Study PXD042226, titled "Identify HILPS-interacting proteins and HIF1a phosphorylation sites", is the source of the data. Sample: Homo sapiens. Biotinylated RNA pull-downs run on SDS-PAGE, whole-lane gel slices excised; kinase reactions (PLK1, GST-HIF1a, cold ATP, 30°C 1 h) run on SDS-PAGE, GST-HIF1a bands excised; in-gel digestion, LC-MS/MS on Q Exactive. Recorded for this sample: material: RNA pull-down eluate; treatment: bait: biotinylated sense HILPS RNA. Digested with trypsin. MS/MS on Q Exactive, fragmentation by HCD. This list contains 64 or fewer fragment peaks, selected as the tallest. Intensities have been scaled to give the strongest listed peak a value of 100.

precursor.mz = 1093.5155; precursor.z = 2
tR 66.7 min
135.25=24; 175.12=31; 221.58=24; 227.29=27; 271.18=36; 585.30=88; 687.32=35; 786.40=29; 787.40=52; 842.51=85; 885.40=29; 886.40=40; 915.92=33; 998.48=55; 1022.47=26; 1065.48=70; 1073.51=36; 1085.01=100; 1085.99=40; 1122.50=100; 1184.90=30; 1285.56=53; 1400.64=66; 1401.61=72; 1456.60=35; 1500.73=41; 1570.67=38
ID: KAATGEEVSAEDLGGADLHC[Carbamidomethyl]R (fairly high)
Modifications: carbamidomethylation on C20
Formula: C88H144N28O35S
Precursor mass error: +4.3 ppm
Share of listed intensity explained: 39%
Cleavages seen: 8 of 20
Source protein: Methylcrotonoyl-CoA carboxylase beta chain, mitochondrial (MCCC2, Q9HCC0)
Location: 248-268
Measured neutral mass: 2185.016 Da
Cleavage: one end was not made by the enzyme
Residues the ladder does not order: K1-A3, T4-E7, S9-E11, G14-D17, L18-C20
Matched peaks:
y1: 175.12
b3: 271.18
y4: 585.30
b7: 687.32
b8: 786.40
y8: 885.40
y9: 998.48
b11: 1073.51
prec-17^2: 1085.01
y13: 1400.64